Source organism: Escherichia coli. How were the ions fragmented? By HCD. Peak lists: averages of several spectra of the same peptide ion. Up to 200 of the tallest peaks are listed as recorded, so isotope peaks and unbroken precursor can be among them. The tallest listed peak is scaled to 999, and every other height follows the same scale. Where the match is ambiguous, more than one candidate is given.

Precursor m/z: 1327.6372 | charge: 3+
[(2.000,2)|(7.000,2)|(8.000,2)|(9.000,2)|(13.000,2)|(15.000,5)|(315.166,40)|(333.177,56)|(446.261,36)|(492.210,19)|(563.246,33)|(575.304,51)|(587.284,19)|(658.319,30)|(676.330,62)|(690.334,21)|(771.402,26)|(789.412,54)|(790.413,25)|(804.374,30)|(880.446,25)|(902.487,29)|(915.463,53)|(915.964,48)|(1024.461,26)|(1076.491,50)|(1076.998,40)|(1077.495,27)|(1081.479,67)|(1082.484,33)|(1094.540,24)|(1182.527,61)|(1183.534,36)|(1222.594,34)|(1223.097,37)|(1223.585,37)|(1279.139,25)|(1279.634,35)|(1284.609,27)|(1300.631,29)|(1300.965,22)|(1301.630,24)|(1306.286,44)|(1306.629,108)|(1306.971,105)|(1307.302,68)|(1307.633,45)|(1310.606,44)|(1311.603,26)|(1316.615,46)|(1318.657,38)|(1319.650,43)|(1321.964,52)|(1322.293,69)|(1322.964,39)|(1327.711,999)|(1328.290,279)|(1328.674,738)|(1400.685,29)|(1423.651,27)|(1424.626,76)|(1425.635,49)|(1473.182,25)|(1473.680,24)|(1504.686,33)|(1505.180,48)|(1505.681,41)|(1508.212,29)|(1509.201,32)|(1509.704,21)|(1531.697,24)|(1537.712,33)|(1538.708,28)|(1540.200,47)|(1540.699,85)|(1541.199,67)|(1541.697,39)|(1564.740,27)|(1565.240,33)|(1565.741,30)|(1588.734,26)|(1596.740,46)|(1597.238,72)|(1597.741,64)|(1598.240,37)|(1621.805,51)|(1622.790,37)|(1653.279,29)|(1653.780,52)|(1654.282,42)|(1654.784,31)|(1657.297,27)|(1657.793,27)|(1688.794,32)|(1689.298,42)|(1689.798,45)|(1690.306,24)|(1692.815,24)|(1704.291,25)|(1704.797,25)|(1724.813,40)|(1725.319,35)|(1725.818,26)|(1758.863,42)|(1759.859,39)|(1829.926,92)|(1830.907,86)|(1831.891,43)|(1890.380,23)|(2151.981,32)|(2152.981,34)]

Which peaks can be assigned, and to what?
333.177	y3 +EGK
446.261	y4 +I
575.304	y5 +E
690.334	y6 +D
804.374	y7 +N
1024.461	y9 +GY
1081.479	y10 +G
1182.527	y11 +T
1424.626	y13 +NQ
1537.712	y14 +I
2151.981	y19
1076.491	y19++
1504.686	y26++
1540.200	y27++ +A
1596.740	y28++ +L
1653.279	y29++ +L
1688.794	y30++ +A
676.330	b7
789.412	b8 +L
902.487	b9 +L
1621.805	b15
1758.863	b16 +H
1829.926	b17 +A
915.463	b17++
1222.594	b22++
1279.139	b23++ +I
315.166	y3-H2O
1508.212	y27-CH4SO++
1531.697	y27-NH3++
1564.740	y28-CH4SO++
587.284	b6-H2O
658.319	b7-H2O
771.402	b8-H2O
1306.286	p-CH4SO+++
1321.964	p-NH3+++
790.413	b8 isotope
915.964	b17++ isotope
1076.998	y19++ isotope
1077.495	y19++ 2nd isotope
1082.484	y10 isotope
1183.534	y11 isotope
1223.097	b22++ isotope
1223.585	b22++ 2nd isotope
1279.634	b23++ isotope
1306.629	p-CH4SO+++ isotope
1306.971	p-CH4SO+++ 2nd isotope
1307.302	p-CH4SO+++ 3rd isotope
1322.293	p-NH3+++ isotope
1425.635	y13 isotope
1505.180	y26++ isotope
1505.681	y26++ 2nd isotope
1538.708	y14 isotope
1540.699	y27++ isotope
1541.199	y27++ 2nd isotope
1541.697	y27++ 3rd isotope
1565.240	y28-CH4SO++ isotope
1565.741	y28-CH4SO++ 2nd isotope
1597.238	y28++ isotope
1597.741	y28++ 2nd isotope
1598.240	y28++ 3rd isotope
1622.790	b15 isotope
1653.780	y29++ isotope
1654.282	y29++ 2nd isotope
1654.784	y29++ 3rd isotope
1689.298	y30++ isotope
1689.798	y30++ 2nd isotope
1690.306	y30++ 3rd isotope
1759.859	b16 isotope
1830.907	b17 isotope
1831.891	b17 2nd isotope
2152.981	y19 isotope

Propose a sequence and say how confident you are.
IGSFEAALLAYVDRDHAPLM[+15.9949]QEINQTGGYNDEIEGK, probability 0.99

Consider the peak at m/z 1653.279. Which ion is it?
The peak at m/z 1653.279 is the ion y29++, which here means the last 29 residues (LLAYVDRDHAPLMQEINQTGGYNDEIEGK), charge 2+.

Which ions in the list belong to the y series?
y3, y4, y5, y6, y7, y9, y10, y11, y13, y14, y19, y26, y27, y28, y29 and y30.